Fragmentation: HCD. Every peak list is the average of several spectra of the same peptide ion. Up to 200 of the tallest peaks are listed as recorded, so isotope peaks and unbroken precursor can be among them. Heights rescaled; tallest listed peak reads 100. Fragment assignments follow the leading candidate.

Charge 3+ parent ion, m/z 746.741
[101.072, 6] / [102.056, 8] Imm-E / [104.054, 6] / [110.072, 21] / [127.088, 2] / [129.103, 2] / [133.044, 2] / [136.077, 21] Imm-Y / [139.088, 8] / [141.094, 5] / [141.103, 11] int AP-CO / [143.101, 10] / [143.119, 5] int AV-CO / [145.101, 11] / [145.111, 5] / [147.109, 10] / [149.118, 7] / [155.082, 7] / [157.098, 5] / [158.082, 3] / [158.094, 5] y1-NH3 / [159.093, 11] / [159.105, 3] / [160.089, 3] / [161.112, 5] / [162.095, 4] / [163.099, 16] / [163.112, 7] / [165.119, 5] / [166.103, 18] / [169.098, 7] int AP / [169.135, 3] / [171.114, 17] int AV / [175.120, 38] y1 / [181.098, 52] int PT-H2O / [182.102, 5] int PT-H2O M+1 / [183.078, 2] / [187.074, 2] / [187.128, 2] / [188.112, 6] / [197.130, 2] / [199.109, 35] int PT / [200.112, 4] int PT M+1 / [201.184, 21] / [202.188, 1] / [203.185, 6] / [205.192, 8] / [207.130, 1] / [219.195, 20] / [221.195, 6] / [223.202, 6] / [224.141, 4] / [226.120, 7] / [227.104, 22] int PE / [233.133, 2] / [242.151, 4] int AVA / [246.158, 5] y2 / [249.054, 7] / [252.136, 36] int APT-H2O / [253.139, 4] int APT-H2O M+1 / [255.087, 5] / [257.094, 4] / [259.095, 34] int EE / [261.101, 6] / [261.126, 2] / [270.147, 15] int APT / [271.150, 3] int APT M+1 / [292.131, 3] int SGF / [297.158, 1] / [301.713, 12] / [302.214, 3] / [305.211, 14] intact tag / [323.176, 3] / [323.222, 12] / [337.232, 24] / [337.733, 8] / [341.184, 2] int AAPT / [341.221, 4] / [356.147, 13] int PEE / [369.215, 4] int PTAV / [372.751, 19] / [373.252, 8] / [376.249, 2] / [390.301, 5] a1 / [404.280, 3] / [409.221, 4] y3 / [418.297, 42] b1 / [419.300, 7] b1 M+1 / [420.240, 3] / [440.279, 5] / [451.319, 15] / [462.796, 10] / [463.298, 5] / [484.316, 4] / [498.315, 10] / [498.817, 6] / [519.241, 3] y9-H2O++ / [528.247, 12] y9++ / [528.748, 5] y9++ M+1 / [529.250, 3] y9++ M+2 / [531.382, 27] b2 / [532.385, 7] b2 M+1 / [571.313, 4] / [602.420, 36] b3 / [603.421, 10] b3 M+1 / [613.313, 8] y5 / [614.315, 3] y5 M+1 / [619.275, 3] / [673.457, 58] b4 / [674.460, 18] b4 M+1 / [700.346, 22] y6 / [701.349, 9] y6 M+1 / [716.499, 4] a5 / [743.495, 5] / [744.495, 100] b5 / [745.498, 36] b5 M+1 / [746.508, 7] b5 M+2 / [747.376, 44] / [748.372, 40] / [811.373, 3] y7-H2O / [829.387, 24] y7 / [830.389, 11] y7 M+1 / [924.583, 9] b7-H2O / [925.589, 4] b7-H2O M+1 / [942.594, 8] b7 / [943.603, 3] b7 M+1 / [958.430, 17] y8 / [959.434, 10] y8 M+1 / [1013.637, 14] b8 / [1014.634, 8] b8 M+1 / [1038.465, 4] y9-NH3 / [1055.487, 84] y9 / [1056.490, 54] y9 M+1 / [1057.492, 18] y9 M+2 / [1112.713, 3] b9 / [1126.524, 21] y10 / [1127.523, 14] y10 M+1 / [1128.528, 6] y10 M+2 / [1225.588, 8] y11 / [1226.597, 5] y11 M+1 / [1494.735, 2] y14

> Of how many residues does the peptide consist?
It has 19 residues.

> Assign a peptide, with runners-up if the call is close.
1) [iTRAQ8plex]-LIAAAPTAVAPEESGFYAR, 0.99

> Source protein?
Thioredoxin/glutathione peroxidase BtuE (btuE, P06610), residues 111 to 129.

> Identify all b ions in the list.
b1, b2, b3, b4, b5, b7, b8 and b9.

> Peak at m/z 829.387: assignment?
At m/z 829.387: y7, corresponding to the last 7 residues (ESGFYAR), charge 1+.